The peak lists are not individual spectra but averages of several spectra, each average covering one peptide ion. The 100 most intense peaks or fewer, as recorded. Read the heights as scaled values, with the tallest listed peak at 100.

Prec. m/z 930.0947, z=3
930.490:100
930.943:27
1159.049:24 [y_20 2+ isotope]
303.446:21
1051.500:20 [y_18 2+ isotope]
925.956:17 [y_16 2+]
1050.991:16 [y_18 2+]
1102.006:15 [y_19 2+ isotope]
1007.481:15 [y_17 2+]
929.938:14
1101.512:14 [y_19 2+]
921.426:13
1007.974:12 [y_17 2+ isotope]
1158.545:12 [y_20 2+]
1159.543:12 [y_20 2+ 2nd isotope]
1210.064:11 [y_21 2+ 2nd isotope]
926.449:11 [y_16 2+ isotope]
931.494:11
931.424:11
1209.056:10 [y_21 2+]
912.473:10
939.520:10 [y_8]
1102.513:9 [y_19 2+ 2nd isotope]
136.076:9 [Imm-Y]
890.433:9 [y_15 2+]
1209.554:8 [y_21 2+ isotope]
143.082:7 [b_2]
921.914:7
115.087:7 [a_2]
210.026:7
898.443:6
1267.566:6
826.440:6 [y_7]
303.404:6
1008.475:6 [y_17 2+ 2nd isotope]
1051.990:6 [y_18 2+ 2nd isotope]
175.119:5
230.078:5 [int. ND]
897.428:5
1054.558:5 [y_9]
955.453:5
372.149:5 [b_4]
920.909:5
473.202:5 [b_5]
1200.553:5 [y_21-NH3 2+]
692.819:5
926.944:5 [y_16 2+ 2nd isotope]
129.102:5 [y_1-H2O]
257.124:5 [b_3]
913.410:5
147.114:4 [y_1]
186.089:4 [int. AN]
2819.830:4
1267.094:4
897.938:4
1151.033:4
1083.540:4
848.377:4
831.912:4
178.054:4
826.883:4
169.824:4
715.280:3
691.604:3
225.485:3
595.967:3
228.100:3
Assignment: AANDTNTSYASSYTTWDLGTRYTTK
ID confidence: 0.99
Other candidates: -
Modifications: none
Elemental formula: C120H178N32O45
Calculated mass: 2787.2624 Da
Bond coverage: 13 of 24
Order not fixed by the main ion series: S11-W16, G19-T24

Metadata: Sample species: Escherichia coli. Spectra were acquired by HCD fragmentation.